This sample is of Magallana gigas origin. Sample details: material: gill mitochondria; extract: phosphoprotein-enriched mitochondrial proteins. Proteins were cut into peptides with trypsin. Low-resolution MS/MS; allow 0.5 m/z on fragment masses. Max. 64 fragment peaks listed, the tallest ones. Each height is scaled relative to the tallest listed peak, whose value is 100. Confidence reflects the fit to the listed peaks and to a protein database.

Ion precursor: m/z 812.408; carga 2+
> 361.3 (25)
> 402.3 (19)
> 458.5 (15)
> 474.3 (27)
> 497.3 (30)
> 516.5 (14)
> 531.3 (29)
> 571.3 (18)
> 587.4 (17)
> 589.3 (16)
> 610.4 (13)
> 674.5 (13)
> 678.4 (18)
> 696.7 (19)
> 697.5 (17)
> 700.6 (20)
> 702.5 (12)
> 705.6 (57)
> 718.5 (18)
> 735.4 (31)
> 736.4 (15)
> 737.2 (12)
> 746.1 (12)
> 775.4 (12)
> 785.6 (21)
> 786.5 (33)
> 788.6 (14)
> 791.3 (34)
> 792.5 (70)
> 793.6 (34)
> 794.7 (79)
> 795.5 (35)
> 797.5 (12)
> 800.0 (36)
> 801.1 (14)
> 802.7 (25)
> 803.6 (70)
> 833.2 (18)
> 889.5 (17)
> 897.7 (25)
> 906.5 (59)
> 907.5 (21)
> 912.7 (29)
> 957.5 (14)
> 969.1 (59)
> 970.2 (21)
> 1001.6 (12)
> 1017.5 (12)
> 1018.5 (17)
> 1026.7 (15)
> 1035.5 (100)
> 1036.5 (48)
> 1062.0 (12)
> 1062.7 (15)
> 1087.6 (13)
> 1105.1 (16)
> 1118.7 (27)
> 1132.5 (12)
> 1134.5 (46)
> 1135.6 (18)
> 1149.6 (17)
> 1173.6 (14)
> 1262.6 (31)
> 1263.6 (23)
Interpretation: LTFQVENGGFENLR
ID confidence: secure
Alternatives: none close
Chemical formula: C72H110N20O23
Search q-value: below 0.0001
Order taken from the database: L1-T2, N12-R14
Annotation:
y3: 402.3
y4: 531.3
y5: 678.4
y6: 735.4
y7: 792.5
y8: 906.5
y9: 1035.5
y10: 1134.5
y11: 1262.6
y12++: 705.6
b5: 589.3
b6: 718.5
b8: 889.5
y7-NH3: 775.4
y9-H2O: 1017.5
y9-NH3: 1018.5
b5-H2O: 571.3
precursor-H2O++: 803.6
y6 M+1: 736.4
y7 M+1: 793.6
y8 M+1: 907.5
y9 M+1: 1036.5
y10 M+1: 1135.6
y11 M+1: 1263.6